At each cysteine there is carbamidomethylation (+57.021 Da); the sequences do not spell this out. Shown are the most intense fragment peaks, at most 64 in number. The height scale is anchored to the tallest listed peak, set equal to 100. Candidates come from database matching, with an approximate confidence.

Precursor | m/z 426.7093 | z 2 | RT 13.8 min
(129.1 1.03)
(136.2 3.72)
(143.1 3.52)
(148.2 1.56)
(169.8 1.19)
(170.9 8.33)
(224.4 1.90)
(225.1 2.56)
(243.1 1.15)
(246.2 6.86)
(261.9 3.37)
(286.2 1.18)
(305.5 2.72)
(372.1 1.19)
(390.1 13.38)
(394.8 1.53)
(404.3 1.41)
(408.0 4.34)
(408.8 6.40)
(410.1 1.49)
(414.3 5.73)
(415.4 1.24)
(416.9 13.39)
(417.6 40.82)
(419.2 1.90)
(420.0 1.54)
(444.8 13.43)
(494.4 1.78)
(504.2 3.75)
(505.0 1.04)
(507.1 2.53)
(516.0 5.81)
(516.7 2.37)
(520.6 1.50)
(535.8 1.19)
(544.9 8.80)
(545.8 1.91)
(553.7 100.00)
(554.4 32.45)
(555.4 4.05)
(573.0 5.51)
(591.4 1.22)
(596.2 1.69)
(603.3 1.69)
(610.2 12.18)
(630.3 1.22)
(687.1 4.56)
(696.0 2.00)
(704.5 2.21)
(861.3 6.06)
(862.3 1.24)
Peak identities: 136.2 Imm-Y, 225.1 b2-H2O, 261.9 y3, 305.5 y6++, 390.1 y4, 417.6 parent-H2O++, 610.2 y6
Sequences that fit:
#1 ELGYKGGE - 0.99
Matched intensity: 22%
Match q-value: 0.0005
Protein: ATP synthase subunit beta (atpD, A0A2T5IN88)
Protein positions: 470-477
Taxon: Trichococcus patagoniensis

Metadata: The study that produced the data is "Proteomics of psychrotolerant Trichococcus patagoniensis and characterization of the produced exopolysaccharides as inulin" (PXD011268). The sample was prepared from Trichococcus patagoniensis. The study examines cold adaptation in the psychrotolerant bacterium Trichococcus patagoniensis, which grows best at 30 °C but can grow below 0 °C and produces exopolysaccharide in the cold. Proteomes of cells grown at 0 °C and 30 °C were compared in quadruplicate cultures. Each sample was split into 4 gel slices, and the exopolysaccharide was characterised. Conditions of this sample: strain: DSM 18806T; material: cells; treatment: growth at 30 °C; extract: French press lysate, in-gel tryptic digest; fraction: gel slice b. Peptides were produced with trypsin as the protease. Instrument: LTQ Orbitrap (fragmentation by CID). Fragment tolerance: 0.5 m/z.